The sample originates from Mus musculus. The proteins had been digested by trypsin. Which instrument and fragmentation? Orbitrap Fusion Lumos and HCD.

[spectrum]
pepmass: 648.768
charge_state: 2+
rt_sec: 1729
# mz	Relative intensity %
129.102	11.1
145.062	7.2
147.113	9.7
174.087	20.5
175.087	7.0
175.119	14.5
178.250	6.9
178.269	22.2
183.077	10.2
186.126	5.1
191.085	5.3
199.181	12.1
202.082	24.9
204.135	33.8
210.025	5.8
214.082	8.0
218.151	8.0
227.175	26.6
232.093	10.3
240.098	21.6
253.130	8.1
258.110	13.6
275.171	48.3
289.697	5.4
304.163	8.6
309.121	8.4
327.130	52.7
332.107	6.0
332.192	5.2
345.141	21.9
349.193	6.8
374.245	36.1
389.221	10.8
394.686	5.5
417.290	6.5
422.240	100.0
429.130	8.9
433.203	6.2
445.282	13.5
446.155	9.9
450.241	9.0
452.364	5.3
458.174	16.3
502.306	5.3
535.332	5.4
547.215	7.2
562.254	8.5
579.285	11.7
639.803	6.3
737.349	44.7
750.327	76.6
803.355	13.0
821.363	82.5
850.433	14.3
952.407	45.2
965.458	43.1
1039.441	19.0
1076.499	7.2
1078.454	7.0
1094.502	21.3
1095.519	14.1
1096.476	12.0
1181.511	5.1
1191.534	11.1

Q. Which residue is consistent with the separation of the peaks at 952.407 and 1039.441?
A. They sit 87.034 apart, and that matches serine (S) (residue mass 87.032).

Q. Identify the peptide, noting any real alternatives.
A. (+42.01)-ASGSMATSEEER
Confidence: 99%

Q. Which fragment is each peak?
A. 821.36 = y7; 750.33 = y6; 327.13 = b4-H2O; 952.41 = y8; 345.14 = b4; 240.10 = b3-H2O; 1039.44 = y9; 458.17 = b5-H2O; 175.12 = y1; 258.11 = b3; 803.36 = y7-H2O; 1096.48 = y10; 232.09 = int SGS; 183.08 = b2-H2O; 304.16 = y2; 562.25 = y4; 214.08 = int SGS-H2O; 547.22 = b6; 1078.45 = y10-H2O; 433.20 = y3
Apparently also in the isolation window: NSEDLSAETMAK/2 at m/z 648.29, with 147.11 = y1; 202.08 = b2; 218.15 = y2; 349.19 = y3; 446.16 = b4; 450.24 = y4; 579.29 = y5; 737.35 = y7; 850.43 = y8; 965.46 = y9; 1094.50 = y10